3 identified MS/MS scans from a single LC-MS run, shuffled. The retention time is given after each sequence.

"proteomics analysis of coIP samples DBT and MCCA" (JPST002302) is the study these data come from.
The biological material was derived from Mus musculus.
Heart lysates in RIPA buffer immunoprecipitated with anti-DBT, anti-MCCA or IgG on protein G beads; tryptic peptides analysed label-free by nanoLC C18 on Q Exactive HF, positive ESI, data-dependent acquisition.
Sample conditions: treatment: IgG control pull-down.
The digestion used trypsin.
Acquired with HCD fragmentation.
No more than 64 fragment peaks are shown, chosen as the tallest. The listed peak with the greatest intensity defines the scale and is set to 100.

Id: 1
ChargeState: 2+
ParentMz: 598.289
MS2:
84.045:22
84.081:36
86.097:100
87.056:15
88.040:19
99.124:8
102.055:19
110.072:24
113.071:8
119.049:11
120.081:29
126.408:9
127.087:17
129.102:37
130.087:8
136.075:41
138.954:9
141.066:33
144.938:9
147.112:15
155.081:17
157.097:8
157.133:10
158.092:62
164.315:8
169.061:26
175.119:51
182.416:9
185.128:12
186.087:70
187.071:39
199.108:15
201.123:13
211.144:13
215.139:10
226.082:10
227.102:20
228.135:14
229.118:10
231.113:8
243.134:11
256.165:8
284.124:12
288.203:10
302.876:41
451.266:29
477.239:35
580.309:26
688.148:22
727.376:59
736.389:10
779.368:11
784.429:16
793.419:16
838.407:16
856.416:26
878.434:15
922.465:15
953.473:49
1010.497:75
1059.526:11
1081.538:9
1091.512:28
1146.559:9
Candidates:
1. NAGPEFQ[Deamidated]YIR	0.99
Peak annotations: [(84.045, "imm. E-H2O"), (86.097, "imm. L/I"), (87.056, "a1"), (102.055, "imm. E"), (120.081, "imm. F"), (127.087, "int GP-CO"), (136.075, "imm. Y"), (155.081, "int GP"), (158.092, "a2"), (169.061, "b2-NH3"), (175.119, "y1"), (186.087, "b2"), (199.108, "int PE-CO"), (226.082, "b3-NH3"), (227.102, "int PE"), (284.124, "int GPE"), (288.203, "y2"), (451.266, "y3"), (477.239, "y7^2+"), (580.309, "y4"), (727.376, "y5"), (838.407, "y6-H2O"), (856.416, "y6"), (953.473, "y7"), (1010.497, "y8"), (1081.538, "y9")]
Retention time: 22.2 min

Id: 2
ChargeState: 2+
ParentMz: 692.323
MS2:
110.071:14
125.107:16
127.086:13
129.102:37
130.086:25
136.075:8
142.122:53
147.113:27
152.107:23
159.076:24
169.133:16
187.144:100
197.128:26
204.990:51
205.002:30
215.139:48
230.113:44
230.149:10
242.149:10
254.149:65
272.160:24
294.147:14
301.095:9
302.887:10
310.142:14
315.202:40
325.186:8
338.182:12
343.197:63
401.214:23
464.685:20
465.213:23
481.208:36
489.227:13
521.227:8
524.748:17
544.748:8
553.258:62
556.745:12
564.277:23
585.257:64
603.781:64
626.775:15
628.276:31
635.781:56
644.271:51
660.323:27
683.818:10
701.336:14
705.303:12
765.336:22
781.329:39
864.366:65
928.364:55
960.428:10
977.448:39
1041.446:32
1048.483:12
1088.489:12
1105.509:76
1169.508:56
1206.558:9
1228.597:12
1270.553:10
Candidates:
1. LTGAIM[Dioxidation]HYGNM[Oxidation]K	0.90
Peak annotations: [(110.071, "imm. H"), (129.102, "y1-H2O"), (130.086, "y1-NH3"), (136.075, "imm. Y"), (147.113, "y1"), (159.076, "int TG"), (187.144, "a2"), (197.128, "b2-H2O"), (215.139, "b2"), (230.113, "int TGA"), (230.149, "y2-CH4SO"), (242.149, "int GAI"), (254.149, "b3-H2O"), (272.160, "b3"), (294.147, "y2"), (301.095, "int M[Dioxidation]H"), (315.202, "a4"), (325.186, "b4-H2O"), (343.197, "b4"), (401.214, "y4-CH4SO"), (464.685, "y7^2+"), (465.213, "y4"), (489.227, "y8-CH4SO^2+"), (521.227, "y8^2+"), (524.748, "y9-CH4SO^2+"), (553.258, "y10-CH4SO^2+"), (556.745, "y9^2+"), (564.277, "y5-CH4SO"), (585.257, "y10^2+"), (603.781, "y11-CH4SO^2+"), (626.775, "y11-H2O^2+"), (628.276, "y5"), (635.781, "y11^2+"), (660.323, "prec-CH4SO^2+"), (701.336, "y6-CH4SO"), (765.336, "y6"), (864.366, "y7-CH4SO"), (928.364, "y7"), (977.448, "y8-CH4SO"), (1041.446, "y8"), (1048.483, "y9-CH4SO"), (1105.509, "y10-CH4SO"), (1169.508, "y10"), (1206.558, "y11-CH4SO"), (1270.553, "y11")]
Retention time: 11.3 min

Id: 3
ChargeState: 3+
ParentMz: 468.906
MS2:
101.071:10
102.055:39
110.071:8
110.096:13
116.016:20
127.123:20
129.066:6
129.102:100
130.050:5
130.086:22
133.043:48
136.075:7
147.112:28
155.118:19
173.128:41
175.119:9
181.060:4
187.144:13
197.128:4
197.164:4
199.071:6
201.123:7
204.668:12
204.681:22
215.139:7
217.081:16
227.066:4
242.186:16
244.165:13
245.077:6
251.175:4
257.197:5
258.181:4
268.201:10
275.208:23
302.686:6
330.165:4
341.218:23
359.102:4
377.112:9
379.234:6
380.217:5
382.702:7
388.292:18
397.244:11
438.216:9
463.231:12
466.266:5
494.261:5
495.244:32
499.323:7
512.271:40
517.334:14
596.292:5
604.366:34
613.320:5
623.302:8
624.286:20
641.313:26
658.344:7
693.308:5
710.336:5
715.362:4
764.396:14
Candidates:
1. [Delta:H(2)C(2)]-KLEDEC[Carbamidomethyl]SELKK	0.90
Peak annotations: [(102.055, "imm. E"), (127.123, "a1"), (129.102, "y1-H2O"), (130.086, "y1-NH3"), (133.043, "imm. C(cam)"), (147.112, "y1"), (155.118, "b1"), (199.071, "int SE-H2O"), (217.081, "int SE"), (227.066, "int ED-H2O"), (242.186, "int LK"), (245.077, "int ED"), (251.175, "b2-NH3"), (257.197, "y2-H2O"), (258.181, "y2-NH3"), (268.201, "b2"), (275.208, "y2"), (302.686, "y5^2+"), (330.165, "int SEL"), (359.102, "int EC[Carbamidomethyl]S-H2O"), (377.112, "int EC[Carbamidomethyl]S"), (379.234, "b3-H2O"), (380.217, "b3-NH3"), (382.702, "y6^2+"), (388.292, "y3"), (397.244, "b3"), (438.216, "y7-H2O^2+"), (463.231, "prec-NH3^3+"), (494.261, "b4-H2O"), (495.244, "b4-NH3"), (499.323, "y4-H2O"), (512.271, "b4"), (517.334, "y4"), (604.366, "y5"), (613.320, "a5"), (623.302, "b5-H2O"), (624.286, "b5-NH3"), (641.313, "b5"), (764.396, "y6")]
Retention time: 11.3 min